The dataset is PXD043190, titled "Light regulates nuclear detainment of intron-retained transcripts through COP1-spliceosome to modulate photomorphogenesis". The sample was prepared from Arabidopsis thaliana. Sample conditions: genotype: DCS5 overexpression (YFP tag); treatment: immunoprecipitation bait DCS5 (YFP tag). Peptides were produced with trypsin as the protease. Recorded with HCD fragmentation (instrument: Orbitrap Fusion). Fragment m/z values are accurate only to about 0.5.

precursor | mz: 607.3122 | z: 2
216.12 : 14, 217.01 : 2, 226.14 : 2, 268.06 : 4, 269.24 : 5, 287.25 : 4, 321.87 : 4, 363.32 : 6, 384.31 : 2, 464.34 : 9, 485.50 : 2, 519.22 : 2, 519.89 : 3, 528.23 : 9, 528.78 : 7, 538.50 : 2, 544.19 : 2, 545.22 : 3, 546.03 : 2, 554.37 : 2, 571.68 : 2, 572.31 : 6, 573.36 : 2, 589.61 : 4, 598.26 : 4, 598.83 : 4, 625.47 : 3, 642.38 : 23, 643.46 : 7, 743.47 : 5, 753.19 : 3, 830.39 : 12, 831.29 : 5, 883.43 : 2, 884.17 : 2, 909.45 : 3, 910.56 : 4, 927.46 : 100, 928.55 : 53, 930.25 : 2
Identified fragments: 545.22 [y5], 642.38 [y6], 321.87 [y6 2+], 743.47 [y7], 830.39 [y8], 927.46 [y9], 464.34 [y9 2+], 287.25 [b3], 384.31 [b4], 572.31 [b6], 909.45 [y9-H2O], 269.24 [b3-H2O], 554.37 [b6-H2O], 528.23 [y5-NH3 or y10 2+], 573.36 [b6 isotope], 643.46 [y6 isotope], 831.29 [y8 isotope], 928.55 [y9 isotope]
Best match: ASKPSTPPTGDR
Estimated confidence: 99%
Mods: none; Molecular formula: C50H84N16O19; Mass error: -0.0 ppm; Matched intensity: 77%; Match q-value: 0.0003; Measured neutral mass: 1212.610 Da; Stretches of unproven order: A1-K3, P8-R12